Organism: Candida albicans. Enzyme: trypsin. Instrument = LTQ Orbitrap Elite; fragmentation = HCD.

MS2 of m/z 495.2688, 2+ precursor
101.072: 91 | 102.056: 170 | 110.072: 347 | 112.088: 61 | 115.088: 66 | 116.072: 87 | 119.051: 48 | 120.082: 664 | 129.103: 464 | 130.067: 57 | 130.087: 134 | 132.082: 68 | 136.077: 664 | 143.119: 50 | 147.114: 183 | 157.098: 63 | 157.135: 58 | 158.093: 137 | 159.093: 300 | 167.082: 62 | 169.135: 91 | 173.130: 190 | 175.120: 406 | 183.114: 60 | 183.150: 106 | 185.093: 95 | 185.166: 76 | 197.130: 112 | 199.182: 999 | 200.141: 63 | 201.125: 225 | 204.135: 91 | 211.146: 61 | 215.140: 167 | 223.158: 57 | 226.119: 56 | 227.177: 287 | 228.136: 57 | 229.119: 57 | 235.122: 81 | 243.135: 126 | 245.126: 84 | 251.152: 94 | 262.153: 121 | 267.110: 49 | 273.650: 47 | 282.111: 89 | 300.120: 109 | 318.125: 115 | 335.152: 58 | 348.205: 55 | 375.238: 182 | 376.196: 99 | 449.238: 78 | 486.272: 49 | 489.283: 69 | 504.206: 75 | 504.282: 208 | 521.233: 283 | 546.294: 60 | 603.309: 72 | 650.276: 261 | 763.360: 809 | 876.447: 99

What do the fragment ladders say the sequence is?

In neutral form, the 2+ precursor at m/z 495.2688 has a mass of 988.523 Da.

In the y series, reading runs from the C-terminus and begins at water plus a proton (19.018):
y1 175.120: +156.102 = R
y2 335.152: +160.032 = C(+57.02)
y3 521.233: +186.081 = W
y4 650.276: +129.043 = E
y5 763.360: +113.084 = L/I
y6 876.447: +113.087 = L/I
Gap from the last y ion to MH+: 113.08 = L/I

Match = LILEWC(+57.02)R, mass (calc.) = 988.516 Da. The steps do not tell L from I, so the letters chosen there are not shown by the ladders.

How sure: 0.99
Explained peaks: y1 (175.120), y2 (335.152), y3 (521.233), y4 (650.276), y5 (763.360), y6 (876.447), b2 (227.177), y1-NH3 (158.093), y2-NH3 (318.125), y3-NH3 (504.206), a2 (199.182), imm E (102.056), imm R-NH3 (112.088), imm W (159.093)